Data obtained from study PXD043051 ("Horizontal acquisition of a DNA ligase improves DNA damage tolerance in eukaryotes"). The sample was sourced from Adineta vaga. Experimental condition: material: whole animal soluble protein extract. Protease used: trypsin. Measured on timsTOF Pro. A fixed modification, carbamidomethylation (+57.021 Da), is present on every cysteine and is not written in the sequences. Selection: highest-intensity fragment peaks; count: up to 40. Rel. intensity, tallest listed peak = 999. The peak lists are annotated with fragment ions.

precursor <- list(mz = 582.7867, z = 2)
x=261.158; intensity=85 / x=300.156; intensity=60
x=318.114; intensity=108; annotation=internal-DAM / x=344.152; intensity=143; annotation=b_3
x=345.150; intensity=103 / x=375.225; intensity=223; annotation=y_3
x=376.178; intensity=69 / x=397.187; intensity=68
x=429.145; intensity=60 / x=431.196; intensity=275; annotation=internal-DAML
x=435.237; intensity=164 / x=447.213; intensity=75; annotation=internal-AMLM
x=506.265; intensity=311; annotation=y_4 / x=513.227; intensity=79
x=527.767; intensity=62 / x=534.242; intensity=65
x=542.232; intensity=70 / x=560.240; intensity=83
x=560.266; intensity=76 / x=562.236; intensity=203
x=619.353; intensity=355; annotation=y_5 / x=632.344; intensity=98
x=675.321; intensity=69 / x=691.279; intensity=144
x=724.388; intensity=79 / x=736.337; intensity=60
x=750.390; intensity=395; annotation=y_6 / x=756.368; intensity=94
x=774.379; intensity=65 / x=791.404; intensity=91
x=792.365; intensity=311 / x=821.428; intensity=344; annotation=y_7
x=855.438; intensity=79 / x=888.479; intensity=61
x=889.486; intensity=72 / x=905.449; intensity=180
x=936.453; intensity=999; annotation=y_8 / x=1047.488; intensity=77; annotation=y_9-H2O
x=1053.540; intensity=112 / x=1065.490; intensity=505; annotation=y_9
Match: VEDAMLMIDK (prob. 99%)
PTMs: none
Elemental formula: C49H85N11O17S2
Matched intensity: 58%
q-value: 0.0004